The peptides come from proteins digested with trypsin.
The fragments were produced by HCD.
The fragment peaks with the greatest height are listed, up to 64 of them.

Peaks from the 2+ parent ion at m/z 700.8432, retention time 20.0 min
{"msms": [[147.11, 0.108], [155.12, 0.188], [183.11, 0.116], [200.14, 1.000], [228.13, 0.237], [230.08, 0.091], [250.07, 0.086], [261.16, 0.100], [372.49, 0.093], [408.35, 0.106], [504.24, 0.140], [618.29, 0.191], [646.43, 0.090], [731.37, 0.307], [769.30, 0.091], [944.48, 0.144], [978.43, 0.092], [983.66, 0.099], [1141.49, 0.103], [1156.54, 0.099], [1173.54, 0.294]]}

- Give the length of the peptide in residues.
  It has 12 residues.

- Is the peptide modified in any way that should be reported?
  None to report.

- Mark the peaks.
  147.11 -> y1+ | 504.24 -> y4+ | 618.29 -> y5+ | 731.37 -> y6+ | 944.48 -> y8+ | 1173.54 -> y10+ | 228.13 -> b2+ | 1156.54 -> y10-NH3+ | 200.14 -> a2+ | 230.08 -> internal-ND

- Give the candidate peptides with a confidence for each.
    NINDNVLNNNEK, probability 99%

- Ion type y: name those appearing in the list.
  y1, y4, y5, y6, y8 and y10.

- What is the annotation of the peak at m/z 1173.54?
  m/z 1173.54 is identified as y10+, representing the last 10 residues (NDNVLNNNEK), charge 1+.

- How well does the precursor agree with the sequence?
  Expected m/z 700.8419; deviation +1.9 ppm.